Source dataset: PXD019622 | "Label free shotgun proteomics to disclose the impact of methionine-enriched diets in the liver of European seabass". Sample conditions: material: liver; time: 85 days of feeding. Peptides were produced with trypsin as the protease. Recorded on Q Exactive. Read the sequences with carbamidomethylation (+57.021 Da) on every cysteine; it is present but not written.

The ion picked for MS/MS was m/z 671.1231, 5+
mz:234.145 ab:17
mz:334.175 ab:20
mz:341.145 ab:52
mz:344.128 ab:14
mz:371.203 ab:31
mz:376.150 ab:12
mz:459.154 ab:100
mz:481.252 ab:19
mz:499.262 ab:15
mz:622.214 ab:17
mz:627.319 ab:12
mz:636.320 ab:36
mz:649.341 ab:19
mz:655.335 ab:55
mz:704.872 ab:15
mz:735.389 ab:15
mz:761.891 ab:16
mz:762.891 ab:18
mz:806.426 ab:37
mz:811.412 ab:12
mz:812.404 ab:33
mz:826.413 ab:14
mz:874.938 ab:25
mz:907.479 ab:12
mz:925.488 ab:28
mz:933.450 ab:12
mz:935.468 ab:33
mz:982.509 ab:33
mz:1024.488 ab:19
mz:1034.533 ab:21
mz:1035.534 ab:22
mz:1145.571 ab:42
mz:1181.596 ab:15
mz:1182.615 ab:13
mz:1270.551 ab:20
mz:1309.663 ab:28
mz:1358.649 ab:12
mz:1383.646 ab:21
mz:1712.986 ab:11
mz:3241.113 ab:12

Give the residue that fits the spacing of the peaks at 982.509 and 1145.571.
A gap of 163.062 fits tyrosine (Y), residue mass 163.063.

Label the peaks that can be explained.
234.145 is y2 +SK, 371.203 is y3 +H, 499.262 is y4 +Q, 636.320 is y5 +H, 735.389 is y6 +V, 806.426 is y7 +A, 935.468 is y8 +E, 1034.533 is y9 +V, 1181.596 is y10 +F, 1309.663 is y12 +GA, 655.335 is y12++, 704.872 is y13++ +V, 761.891 is y14++ +N, 874.938 is y16++ +PE, 334.175 is b3 +GYI, 826.413 is b8, 982.509 is b10 +GV, 1145.571 is b11 +Y, 481.252 is y4-H2O, 341.145 is internal PEN, 344.128 is internal PDM, 376.150 is internal YPD, 459.154 is internal PDMD, 1035.534 is y9 13C

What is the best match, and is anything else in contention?
1) GYIANLGHGVYPDMDPENVGAFVEAVHQHSK: 98%